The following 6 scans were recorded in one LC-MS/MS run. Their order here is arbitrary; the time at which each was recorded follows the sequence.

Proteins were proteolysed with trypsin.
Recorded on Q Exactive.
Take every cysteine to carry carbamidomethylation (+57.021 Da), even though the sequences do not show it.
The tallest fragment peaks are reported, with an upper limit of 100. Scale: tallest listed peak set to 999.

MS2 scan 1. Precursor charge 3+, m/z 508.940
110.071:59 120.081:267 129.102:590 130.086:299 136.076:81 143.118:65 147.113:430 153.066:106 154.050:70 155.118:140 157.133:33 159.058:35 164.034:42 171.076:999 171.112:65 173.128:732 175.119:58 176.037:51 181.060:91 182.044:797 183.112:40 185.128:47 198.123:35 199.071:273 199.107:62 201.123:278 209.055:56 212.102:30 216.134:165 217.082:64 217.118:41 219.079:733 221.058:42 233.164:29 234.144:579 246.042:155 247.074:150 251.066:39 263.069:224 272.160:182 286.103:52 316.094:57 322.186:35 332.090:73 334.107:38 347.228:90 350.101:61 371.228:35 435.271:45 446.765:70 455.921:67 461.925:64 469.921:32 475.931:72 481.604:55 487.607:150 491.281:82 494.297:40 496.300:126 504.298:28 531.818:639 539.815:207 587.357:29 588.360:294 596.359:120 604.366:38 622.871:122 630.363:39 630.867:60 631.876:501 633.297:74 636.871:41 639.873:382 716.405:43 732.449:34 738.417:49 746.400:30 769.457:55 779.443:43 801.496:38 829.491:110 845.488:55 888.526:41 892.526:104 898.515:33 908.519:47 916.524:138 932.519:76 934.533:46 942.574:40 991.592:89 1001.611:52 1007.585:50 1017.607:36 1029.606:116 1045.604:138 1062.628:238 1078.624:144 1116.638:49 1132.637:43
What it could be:
* DM(+15.99)SIAVLREFLSK | confident, 99%
Fragment matches:
Imm-F	120.081
y1-H2O	129.102
y1-NH3	130.086
y1	147.113
b2-CH4SO	199.071
y2-H2O	216.134
y2-NH3	217.118
y2	234.144
b2	263.069
int SIA	272.160
b3-CH4SO	286.103
b3-H2O	332.090
y3	347.228
b3	350.101
int SIAV	371.228
y7^2+	446.765
parent-CH4SO^3+	487.607
y4	494.297
y8^2+	496.300
y9^2+	531.818
y10^2+	588.360
y11-H2O^2+	622.871
y11^2+	631.876
y6	779.443
y7	892.526
y8	991.592
y9-NH3	1045.604
y9	1062.628
RT (min): 141.2

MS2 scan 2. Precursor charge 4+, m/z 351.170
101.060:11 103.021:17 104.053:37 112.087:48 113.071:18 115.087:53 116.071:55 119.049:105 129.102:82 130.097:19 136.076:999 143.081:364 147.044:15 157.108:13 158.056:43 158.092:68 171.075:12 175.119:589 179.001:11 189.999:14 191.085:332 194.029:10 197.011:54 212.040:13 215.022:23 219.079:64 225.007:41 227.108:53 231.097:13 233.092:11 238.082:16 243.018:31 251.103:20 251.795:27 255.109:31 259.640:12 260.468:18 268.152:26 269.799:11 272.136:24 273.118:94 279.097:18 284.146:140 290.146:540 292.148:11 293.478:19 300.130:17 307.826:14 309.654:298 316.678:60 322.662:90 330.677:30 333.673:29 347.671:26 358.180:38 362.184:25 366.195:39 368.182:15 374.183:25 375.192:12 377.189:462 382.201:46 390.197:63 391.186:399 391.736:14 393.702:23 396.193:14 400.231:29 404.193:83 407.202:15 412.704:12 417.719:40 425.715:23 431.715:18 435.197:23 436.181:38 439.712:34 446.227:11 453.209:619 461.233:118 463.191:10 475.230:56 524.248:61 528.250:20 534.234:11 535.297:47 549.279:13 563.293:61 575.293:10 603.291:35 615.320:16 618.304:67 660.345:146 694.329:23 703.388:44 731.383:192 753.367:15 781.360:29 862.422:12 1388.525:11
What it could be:
* SMKDRYPAYDR | confident, 99%
Fragment matches:
Imm-M	104.053
Imm-R-NH3	112.087
Imm-Y	136.076
y1-H2O	157.108
y1-NH3	158.092
y1	175.119
a2	191.085
b2	219.079
y3^2+	227.108
int YD-CO	251.103
y2-H2O	272.136
y2-NH3	273.118
int YD	279.097
y2	290.146
b7^3+	293.478
b5^2+	309.654
b6^2+	391.186
int KDR	400.231
y3-H2O	435.197
y3-NH3	436.181
b7^2+	439.712
y3	453.209
b8^2+	475.230
y4	524.248
y8^2+	528.250
int KDRY	563.293
y5-H2O	603.291
b5	618.304
a6	753.367
b6	781.360
RT (min): 120.4

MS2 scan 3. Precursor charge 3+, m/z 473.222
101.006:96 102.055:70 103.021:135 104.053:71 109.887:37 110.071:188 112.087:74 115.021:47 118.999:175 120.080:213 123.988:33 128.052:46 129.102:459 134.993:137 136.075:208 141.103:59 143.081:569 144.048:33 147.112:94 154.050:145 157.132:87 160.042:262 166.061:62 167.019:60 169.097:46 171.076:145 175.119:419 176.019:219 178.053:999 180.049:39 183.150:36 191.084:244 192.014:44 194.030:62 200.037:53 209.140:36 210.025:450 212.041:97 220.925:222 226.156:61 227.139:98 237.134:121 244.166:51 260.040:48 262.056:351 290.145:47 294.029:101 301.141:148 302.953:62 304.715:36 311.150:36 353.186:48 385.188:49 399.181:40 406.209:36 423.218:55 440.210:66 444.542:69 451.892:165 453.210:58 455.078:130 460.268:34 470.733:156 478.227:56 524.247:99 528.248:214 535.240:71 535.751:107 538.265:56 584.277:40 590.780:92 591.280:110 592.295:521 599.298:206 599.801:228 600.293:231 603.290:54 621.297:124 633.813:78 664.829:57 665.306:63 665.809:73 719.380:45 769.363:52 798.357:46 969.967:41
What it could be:
* SM(+15.99)KDRYPAYDR | confident, 99%
Fragment matches:
Imm-M	104.053
Imm-R-NH3	112.087
Imm-Y	136.075
b2-CH4SO	171.076
y1	175.119
y2	290.145
y5^2+	311.150
b6^2+	399.181
parent-CH4SO^3+	451.892
y3	453.210
y7^2+	470.733
y4	524.247
y8^2+	528.248
y9^2+	592.295
y5-H2O	603.290
y5	621.297
y10-CH4SO^2+	633.813
y10^2+	665.809
RT (min): 115.0

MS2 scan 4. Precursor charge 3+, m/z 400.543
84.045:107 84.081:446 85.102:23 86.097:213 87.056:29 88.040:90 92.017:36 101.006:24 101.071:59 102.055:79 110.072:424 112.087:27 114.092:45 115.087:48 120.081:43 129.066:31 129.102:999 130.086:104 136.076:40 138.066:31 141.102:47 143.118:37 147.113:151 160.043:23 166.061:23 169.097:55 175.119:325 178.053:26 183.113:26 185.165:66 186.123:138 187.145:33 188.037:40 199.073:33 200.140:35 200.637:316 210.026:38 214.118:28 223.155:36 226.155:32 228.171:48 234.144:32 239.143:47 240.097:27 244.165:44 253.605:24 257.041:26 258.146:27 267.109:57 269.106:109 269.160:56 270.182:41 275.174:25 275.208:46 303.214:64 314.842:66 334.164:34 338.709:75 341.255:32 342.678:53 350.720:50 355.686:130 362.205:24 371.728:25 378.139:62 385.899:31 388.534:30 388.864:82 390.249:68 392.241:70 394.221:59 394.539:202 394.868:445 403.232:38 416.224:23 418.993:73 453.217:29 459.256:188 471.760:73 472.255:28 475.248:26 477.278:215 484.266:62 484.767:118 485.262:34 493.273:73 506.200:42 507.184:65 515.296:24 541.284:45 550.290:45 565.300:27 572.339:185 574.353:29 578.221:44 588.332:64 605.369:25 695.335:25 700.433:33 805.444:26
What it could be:
* QEHEAKSSKR | confident, 99%
Fragment matches:
Imm-E-H2O	84.045
Imm-K-NH3	84.081
a1	101.071
Imm-E	102.055
Imm-H	110.072
Imm-R-NH3	112.087
y1	175.119
y4^2+	239.143
b2-H2O	240.097
b4-H2O^2+	253.605
y2	303.214
y8^3+	314.842
y6^2+	338.709
b3-NH3	378.139
y3	390.249
y7-H2O^2+	394.221
parent-H2O^3+	394.539
parent-NH3^3+	394.868
y7^2+	403.232
y8^2+	471.760
y4	477.278
b4-H2O	506.200
b4-NH3	507.184
b5-NH3	578.221
y5	605.369
y7	805.444
RT (min): 38.0

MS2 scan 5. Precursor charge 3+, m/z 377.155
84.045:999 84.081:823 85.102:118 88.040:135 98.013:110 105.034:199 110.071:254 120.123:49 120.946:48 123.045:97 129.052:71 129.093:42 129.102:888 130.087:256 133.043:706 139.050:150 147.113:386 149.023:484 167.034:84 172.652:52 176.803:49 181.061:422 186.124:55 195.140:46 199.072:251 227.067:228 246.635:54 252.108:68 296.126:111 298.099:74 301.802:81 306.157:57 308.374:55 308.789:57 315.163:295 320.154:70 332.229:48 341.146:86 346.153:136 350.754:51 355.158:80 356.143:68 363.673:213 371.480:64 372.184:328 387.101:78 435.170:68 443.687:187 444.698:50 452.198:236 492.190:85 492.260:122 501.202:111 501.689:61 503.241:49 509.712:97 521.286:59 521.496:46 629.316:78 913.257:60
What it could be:
* (-17.03)-QDCNHCGKK | confident, 99%
Fragment matches:
a1	84.045
Imm-K-NH3	84.081
Imm-D	88.040
Imm-H	110.071
y1-H2O	129.102
y1-NH3	130.087
Imm-C(cam)	133.043
y1	147.113
int GK	186.124
a2	199.072
b2	227.067
y4^2+	246.635
int NH	252.108
int HC	298.099
y7^3+	301.802
y5^2+	315.163
y3	332.229
int CGK	346.153
y6-NH3^2+	363.673
parent-NH3^3+	371.480
y6^2+	372.184
b3	387.101
y7-NH3^2+	443.687
y7^2+	452.198
y4	492.260
y8-NH3^2+	501.202
y8^2+	509.712
y5	629.316
RT (min): 8.9

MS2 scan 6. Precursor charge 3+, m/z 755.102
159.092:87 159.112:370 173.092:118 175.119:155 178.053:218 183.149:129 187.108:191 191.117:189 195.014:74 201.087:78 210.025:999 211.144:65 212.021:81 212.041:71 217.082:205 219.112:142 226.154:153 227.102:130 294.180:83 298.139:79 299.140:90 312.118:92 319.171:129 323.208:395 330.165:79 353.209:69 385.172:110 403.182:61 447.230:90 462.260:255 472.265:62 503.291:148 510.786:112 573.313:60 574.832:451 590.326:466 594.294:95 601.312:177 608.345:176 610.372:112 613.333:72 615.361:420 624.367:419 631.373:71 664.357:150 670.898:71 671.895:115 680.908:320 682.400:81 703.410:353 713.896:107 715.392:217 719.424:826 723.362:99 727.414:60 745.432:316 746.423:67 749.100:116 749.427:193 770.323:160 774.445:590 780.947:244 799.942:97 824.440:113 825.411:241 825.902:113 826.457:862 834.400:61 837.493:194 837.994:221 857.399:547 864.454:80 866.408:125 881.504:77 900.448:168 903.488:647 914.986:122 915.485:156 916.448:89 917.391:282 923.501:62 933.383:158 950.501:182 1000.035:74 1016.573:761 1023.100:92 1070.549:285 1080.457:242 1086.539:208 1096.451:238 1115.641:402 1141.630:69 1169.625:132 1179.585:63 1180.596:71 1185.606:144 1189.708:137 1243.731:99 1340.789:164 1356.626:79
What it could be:
* FAPREPKPPKVLEALSASGLR | confident, 99%
Fragment matches:
int EA-CO	173.092
y1	175.119
a2	191.117
int EA	201.087
b2	219.112
int PK	226.154
int EP	227.102
int PKP	323.208
b8^2+	462.260
b4	472.265
y5	503.291
b9^2+	510.786
a5	573.313
b10^2+	574.832
y6	590.326
b5	601.312
b11-H2O^2+	615.361
b11^2+	624.367
y13^2+	670.898
b12-H2O^2+	671.895
b12^2+	680.908
y19^3+	682.400
y7	703.410
y14^2+	719.424
b13^2+	745.432
parent-H2O^3+	749.100
parent-NH3^3+	749.427
y8	774.445
b14^2+	780.947
b7	826.457
b15^2+	837.493
b15^2+ isotope	837.994
y9	903.488
b8	923.501
y10	1016.573
y19^2+	1023.100
y11	1115.641
y12	1243.731
y13	1340.789
RT (min): 137.6